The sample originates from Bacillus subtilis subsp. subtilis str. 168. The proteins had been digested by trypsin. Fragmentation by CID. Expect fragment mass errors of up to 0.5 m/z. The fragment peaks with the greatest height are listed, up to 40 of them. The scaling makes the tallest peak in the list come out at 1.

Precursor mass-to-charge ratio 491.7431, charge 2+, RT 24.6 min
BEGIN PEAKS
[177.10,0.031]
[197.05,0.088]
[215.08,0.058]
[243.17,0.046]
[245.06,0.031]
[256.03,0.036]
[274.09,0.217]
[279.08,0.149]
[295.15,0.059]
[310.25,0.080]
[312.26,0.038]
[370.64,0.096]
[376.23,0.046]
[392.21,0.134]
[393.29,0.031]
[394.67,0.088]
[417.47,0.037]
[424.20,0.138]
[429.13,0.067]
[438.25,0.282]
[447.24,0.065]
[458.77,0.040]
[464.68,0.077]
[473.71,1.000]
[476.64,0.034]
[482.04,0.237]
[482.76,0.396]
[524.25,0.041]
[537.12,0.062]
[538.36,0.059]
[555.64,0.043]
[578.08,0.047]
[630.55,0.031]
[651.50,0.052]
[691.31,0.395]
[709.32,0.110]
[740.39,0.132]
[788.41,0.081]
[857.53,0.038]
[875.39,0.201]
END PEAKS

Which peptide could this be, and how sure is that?
- EISEHIPSA: confident

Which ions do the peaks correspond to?
177.10 y2+ | 274.09 y3+ | 524.25 y5+ | 740.39 y7+ | 370.64 y7++ | 243.17 b2+ | 709.32 b6+ | 256.03 y3-H2O+ | 312.26 b3-H2O+ | 578.08 b5-H2O+ | 691.31 b6-H2O+ | 788.41 b7-H2O+ | 875.39 b8-H2O+ | 215.08 a2+ | 482.76 p-H2O++

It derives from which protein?
Small ribosomal subunit protein uS9 (rpsI, P21470), residues 34 to 42.

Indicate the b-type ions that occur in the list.
b2 and b6.